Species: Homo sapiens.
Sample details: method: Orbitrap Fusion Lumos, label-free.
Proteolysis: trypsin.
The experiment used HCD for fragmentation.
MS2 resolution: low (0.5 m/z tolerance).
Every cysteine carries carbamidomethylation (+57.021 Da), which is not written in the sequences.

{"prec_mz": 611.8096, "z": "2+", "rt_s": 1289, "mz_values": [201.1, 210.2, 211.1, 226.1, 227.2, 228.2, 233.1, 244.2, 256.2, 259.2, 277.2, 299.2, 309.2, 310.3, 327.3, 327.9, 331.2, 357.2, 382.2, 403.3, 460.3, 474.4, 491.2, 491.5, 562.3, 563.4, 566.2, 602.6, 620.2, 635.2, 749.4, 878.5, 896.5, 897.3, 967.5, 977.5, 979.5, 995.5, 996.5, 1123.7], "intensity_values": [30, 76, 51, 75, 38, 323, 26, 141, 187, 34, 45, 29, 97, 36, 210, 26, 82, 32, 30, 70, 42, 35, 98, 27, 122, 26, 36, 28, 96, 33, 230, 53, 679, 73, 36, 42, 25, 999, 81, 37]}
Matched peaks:
m/z 995.5: y(8)
m/z 896.5: y(7)
m/z 228.2: b(2)
m/z 749.4: y(6)
m/z 327.3: b(3)
m/z 244.2: y(2)
m/z 562.3: y(9) 2+
m/z 491.2: y(4)
m/z 309.2: b(3)-H2O
m/z 620.2: y(5)
m/z 331.2: y(3)
m/z 996.5: y(8) isotope
m/z 210.2: b(2)-H2O
m/z 226.1: y(2)-H2O
m/z 897.3: y(7) isotope
m/z 878.5: y(7)-H2O
m/z 977.5: y(8)-H2O
m/z 1123.7: y(9)
m/z 474.4: b(4)
m/z 299.2: a(3)
m/z 979.5: b(8)
Putative IDs:
#1 VKVFEECSPK (confidence 99%)
Chemical formula: C54H87N13O17S
Calculated monoisotopic mass: 1221.6064 Da
Share of listed intensity explained: 81%
Cleavages seen: 8 of 9
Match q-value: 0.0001
Taxon: Homo sapiens
Measured neutral mass: 1221.605 Da